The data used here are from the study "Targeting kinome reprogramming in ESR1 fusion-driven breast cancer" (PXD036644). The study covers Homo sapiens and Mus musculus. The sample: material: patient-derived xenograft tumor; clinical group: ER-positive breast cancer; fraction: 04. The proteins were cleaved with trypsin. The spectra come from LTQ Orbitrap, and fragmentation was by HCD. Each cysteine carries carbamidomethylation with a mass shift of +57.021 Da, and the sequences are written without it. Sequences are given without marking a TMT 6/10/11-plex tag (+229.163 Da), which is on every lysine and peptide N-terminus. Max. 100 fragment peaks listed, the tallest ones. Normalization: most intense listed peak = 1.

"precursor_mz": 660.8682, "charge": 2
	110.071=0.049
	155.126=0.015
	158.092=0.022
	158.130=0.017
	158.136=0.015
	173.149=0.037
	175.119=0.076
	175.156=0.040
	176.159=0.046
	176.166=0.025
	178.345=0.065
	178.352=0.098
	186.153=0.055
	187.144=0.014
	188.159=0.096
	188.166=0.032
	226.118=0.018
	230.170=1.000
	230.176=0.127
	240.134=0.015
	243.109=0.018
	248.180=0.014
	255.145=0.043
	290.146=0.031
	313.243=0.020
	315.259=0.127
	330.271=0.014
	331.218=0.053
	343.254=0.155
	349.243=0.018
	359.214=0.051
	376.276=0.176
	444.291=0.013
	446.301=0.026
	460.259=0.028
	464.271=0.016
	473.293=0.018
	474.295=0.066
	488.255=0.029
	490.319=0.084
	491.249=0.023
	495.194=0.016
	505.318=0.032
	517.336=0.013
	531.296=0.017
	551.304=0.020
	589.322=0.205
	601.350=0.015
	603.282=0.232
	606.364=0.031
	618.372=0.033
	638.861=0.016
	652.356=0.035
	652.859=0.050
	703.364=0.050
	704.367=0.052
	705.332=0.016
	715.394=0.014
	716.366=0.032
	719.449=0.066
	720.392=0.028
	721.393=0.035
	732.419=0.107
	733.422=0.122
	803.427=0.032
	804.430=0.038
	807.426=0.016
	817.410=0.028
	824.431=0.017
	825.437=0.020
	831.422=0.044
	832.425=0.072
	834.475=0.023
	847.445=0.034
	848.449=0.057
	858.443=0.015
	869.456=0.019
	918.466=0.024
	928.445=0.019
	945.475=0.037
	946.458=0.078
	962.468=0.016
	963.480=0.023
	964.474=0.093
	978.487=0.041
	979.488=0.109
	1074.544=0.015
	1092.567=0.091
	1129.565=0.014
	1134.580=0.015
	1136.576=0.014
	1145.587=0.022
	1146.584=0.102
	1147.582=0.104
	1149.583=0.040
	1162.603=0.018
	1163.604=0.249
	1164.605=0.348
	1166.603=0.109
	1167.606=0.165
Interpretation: LMDNQNK
Match confidence: very high, 99%
Modified residues: only the fixed ones; Formula: C50[13C]8H99N13[15N]2O17S; Monoisotopic mass: 1319.7273 Da; Explained intensity: 38%; Backbone bonds with an ion: 6 of 6; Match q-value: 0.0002; Precursor neutral mass: 1319.722 Da; Stretches of unproven order: none
Peak labels: 230.170 -> cleaved tag, 589.322 -> b3, 376.276 -> y1, 343.254 -> b1, 315.259 -> a1, 732.419 -> y4, 490.319 -> y2, 474.295 -> b2, 652.859 -> parent-17(2+) isotope, 703.364 -> b4, 831.422 -> b5, 978.487 -> y6, 945.475 -> b6, 652.356 -> parent-17(2+), 847.445 -> y5, 618.372 -> y3, 803.427 -> a5, 446.301 -> a2, 928.445 -> b6-17, 473.293 -> y2-17, 601.350 -> y3-17, 715.394 -> y4-17